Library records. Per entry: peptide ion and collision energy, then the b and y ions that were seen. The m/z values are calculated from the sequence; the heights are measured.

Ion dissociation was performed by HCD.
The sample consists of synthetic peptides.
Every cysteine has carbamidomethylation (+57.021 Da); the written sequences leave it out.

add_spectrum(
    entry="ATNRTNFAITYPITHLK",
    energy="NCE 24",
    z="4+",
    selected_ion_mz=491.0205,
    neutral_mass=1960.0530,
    peak_list={147.113: (7, "y1+"), 173.092: (15, "b2+"), 260.197: (2, "y2+"), 329.667: (6, "b6++"), 354.724: (71, "y6++"), 362.550: (6, "y9+++"), 397.256: (4, "y3+"), 403.201: (15, "b7++"), 435.252: (4, "y11+++"), 436.255: (23, "y7++"), 438.720: (19, "b8++"), 443.236: (4, "b4+"), 486.779: (43, "y8++"), 495.262: (10, "b9++"), 498.303: (26, "y4+"), 543.321: (34, "y9++"), 545.786: (15, "b10++"), 578.840: (17, "y10++"), 596.997: (25, "y15+++"), 611.388: (12, "y5+"), 630.679: (11, "y16+++"), 652.374: (7, "y11++"), 658.327: (19, "b6+"), 708.440: (100, "y6+"), 805.395: (13, "b7+"), 871.504: (15, "y7+"), 876.432: (17, "b8+"), 972.551: (17, "y8+"), 989.516: (2, "b9+"), 1085.635: (3, "y9+"), 1090.564: (4, "b10+"), 1674.933: (1, "y14+")}
)

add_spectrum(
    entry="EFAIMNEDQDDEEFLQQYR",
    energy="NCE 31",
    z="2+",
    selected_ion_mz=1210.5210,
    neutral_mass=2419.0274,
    peak_list={175.119: (24, "y1+"), 277.118: (48, "b2+"), 338.182: (33, "y2+"), 348.155: (100, "b3+"), 461.239: (20, "b4+"), 466.241: (49, "y3+"), 592.280: (4, "b5+"), 594.299: (64, "y4+"), 707.383: (46, "y5+"), 835.365: (4, "b7+"), 854.452: (41, "y6+"), 983.495: (25, "y7+"), 1112.537: (29, "y8+"), 1227.564: (28, "y9+"), 1342.591: (30, "y10+"), 1470.650: (23, "y11+"), 1585.677: (31, "y12+"), 1714.719: (17, "y13+"), 1828.762: (30, "y14+"), 1959.802: (27, "y15+")}
)

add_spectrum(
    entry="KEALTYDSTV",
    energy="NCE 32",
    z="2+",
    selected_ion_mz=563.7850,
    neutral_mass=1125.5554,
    peak_list={118.086: (84, "y1+"), 219.134: (94, "y2+"), 258.145: (19, "b2+"), 306.166: (9, "y3+"), 329.182: (21, "b3+"), 411.206: (9, "b7++"), 442.266: (53, "b4+"), 454.722: (7, "b8++"), 543.314: (70, "b5+"), 584.256: (6, "y5+"), 706.377: (45, "b6+"), 821.404: (100, "b7+"), 908.436: (52, "b8+"), 1009.484: (32, "b9+")}
)

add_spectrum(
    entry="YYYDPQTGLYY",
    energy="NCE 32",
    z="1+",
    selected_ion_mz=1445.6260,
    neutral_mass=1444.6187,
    peak_list={182.081: (3, "y1+"), 327.134: (100, "b2+"), 345.145: (70, "y2+"), 458.229: (6, "y3+"), 490.197: (19, "b3+"), 605.224: (73, "b4+"), 616.298: (22, "y5+"), 702.277: (9, "b5+"), 744.356: (7, "y6+"), 830.336: (18, "b6+"), 841.409: (94, "y7+"), 931.383: (21, "b7+"), 988.405: (33, "b8+"), 1101.489: (32, "b9+"), 1264.552: (6, "b10+")}
)

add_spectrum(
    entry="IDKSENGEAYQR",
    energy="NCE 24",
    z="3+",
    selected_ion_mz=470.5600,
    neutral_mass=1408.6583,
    peak_list={175.119: (6, "y1+"), 229.118: (10, "b2+"), 233.624: (7, "y3++"), 269.143: (10, "y4++"), 303.178: (17, "y2+"), 344.169: (1, "b6++"), 372.680: (3, "b7++"), 437.201: (13, "b8++"), 466.241: (50, "y3+"), 472.720: (3, "b9++"), 537.278: (87, "y4+"), 573.288: (5, "b5+"), 591.281: (28, "y10++"), 648.794: (100, "y11++"), 666.321: (11, "y5+"), 687.331: (5, "b6+"), 723.342: (10, "y6+"), 744.352: (6, "b7+"), 837.385: (3, "y7+"), 873.395: (7, "b8+"), 944.432: (3, "b9+"), 1053.460: (4, "y9+")}
)